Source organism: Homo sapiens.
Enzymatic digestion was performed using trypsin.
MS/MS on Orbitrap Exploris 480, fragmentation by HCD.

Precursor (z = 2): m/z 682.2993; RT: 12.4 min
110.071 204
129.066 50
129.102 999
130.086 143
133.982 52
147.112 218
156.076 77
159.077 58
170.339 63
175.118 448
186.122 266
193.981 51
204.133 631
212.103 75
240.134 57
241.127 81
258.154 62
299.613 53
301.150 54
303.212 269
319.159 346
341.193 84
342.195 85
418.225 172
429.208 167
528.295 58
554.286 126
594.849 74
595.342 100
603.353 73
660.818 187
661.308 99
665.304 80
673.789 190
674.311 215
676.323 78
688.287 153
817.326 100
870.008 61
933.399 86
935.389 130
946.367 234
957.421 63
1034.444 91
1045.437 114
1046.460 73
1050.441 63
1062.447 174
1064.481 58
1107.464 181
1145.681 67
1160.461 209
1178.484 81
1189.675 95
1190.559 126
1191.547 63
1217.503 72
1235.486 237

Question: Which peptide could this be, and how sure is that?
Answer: KGAGDGSDEEVDGK, probability 99%

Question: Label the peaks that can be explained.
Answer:
- 129.07: int. GA
- 129.10: y1-18
- 130.09: y1-17
- 147.11: y1
- 186.12: b2
- 204.13: y2
- 240.13: b3-17
- 301.15: y3-18
- 319.16: y3
- 418.23: y4
- 429.21: b5
- 673.79: precursor-17^2+
- 688.29: b8
- 817.33: b9
- 935.39: y9
- 946.37: b10
- 1045.44: b11
- 1160.46: b12
- 1178.48: y12
- 1217.50: b13
- 1235.49: y13

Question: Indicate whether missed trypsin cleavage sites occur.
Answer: The enzyme failed to cut after K1, giving a count of 1.

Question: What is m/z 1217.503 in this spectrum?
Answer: The ion b13 accounts for m/z 1217.503: the first 13 residues (KGAGDGSDEEVDG), charge 1+.

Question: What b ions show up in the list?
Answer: b2, b5, b8, b9, b10, b11, b12 and b13.

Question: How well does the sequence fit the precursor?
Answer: Theory gives m/z 682.3022; the error is then -4.3 ppm.